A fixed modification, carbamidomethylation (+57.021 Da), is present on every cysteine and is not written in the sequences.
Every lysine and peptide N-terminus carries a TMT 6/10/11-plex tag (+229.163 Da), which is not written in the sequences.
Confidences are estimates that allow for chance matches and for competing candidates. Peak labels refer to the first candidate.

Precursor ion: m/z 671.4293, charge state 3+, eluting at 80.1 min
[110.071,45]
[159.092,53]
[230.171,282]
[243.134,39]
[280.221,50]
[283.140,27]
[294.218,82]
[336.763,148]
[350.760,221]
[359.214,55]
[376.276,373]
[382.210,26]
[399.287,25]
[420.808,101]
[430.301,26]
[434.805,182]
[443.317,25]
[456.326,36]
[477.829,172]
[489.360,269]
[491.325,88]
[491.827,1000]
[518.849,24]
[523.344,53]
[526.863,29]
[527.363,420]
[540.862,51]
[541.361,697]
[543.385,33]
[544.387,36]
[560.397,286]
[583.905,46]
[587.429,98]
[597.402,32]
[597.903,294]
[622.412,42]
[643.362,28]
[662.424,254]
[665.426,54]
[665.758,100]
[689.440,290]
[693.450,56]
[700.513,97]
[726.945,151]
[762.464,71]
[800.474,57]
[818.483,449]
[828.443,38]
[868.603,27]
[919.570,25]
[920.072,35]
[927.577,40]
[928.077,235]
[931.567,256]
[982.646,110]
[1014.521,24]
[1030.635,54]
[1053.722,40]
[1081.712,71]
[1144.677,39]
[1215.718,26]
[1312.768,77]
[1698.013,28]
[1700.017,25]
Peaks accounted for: 230.171: cleaved tag | 243.134: int(IE) | 283.140: int(PAN) | 294.218: b1++ | 350.760: b2++ | 376.276: y1 | 382.210: int(PANV) | 399.287: b3++ | 434.805: b4++ | 489.360: y2 | 491.827: b5++ | 541.361: b6++ | 560.397: y3 | 587.429: b1 | 597.903: b7++ | 662.424: b8++ | 665.426: precursor-H2O+++ | 665.758: precursor-NH3+++ | 689.440: y4 | 700.513: b2 | 726.945: b9++ | 762.464: b10++ | 800.474: y5-H2O | 818.483: y5 | 868.603: b4 | 931.567: y6 | 982.646: b5 | 1030.635: y7 | 1053.722: a6 | 1081.712: b6 | 1144.677: y8 | 1215.718: y9 | 1312.768: y10
What it could be:
#1 KLPANVIEEALK	secure
Mods: only the fixed ones | Calculated mass: 2011.2650 Da | Error: +0.5 ppm | Observed mass: 2011.266 Da
Probable second peptide in the scan: GDGIAQGWLGHAVFK [z=3] - 523.344: y2 | 622.412: y3 | 643.362: b5 | 693.450: y4 | 828.443: b7 | 1014.521: b8

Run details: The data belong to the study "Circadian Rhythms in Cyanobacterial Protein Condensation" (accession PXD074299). Sample origin: Synechococcus elongatus PCC 7942 = FACHB-805. The study asks how the circadian clock controls glycogen metabolism in the cyanobacterium Synechococcus elongatus PCC 7942, focusing on rhythmic condensation of glycogen synthase GlgA. Cells collected at dawn and dusk were separated into insoluble pellet and soluble supernatant fractions, and their proteomes were compared by TMT-labelled quantitative proteomics. Sample conditions: strain: PCC 7942; time: dusk; extract: insoluble pellet fraction. For digestion, trypsin was used. Instrument and fragmentation method: Orbitrap Fusion Lumos, HCD.